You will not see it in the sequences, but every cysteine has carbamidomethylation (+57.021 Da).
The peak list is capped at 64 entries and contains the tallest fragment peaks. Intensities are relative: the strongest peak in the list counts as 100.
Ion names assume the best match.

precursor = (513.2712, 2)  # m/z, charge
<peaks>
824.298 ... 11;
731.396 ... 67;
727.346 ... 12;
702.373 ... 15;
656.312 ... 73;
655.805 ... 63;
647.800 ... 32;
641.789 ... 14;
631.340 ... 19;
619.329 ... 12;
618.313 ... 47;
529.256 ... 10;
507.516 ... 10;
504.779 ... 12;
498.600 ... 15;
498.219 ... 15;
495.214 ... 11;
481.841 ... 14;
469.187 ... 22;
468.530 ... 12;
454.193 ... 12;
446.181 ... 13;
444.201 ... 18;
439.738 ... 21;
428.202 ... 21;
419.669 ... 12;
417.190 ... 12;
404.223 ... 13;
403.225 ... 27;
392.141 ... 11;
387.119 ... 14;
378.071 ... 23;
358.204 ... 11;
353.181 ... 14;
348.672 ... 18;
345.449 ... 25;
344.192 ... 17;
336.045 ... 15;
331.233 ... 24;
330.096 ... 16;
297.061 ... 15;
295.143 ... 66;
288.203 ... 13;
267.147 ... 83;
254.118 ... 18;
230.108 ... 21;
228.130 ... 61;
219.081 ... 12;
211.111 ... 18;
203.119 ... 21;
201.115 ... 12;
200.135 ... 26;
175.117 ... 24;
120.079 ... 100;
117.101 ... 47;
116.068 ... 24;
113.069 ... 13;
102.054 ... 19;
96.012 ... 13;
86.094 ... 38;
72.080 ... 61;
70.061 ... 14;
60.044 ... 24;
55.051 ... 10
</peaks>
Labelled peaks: y1+ at 175.117; y2+ at 288.203; y3+ at 403.225; y5+ at 618.313; y6+ at 731.396; y7++ at 439.738; b2+ at 295.143; a2+ at 267.147; int LQSD at 444.201; S immonium at 60.044; L/I immonium at 86.094; F immonium at 120.079
Assignment: FFLQSDLR (99%)
Monoisotopic mass: 1024.5342 Da
Error: -6.2 ppm
Backbone bonds with an ion: 6 of 7
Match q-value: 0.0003
Protein match: Dolichol-P-glucose synthetase (dpg, I3R2M7)
Species: Haloferax mediterranei
Stretches of unproven order: Q4-S5

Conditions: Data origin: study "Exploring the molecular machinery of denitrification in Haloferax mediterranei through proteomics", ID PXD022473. Sampled organism(s): Haloferax mediterranei ATCC 33500. Recorded for this sample: strain: R-4 (ATCC 33500); material: membrane fraction (detergent micelles); genotype: wild type; treatment: anaerobic with 50 mM nitrate (denitrifying); time: 6 days anaerobic incubation; medium: 20% salt water with 0.5% yeast extract; extract: Triton X-100 solubilised membrane proteins; method: reversed-phase peptide LC, positive ESI QTOF, Auto MS/MS. Protein digestion was performed with trypsin. These are CID spectra.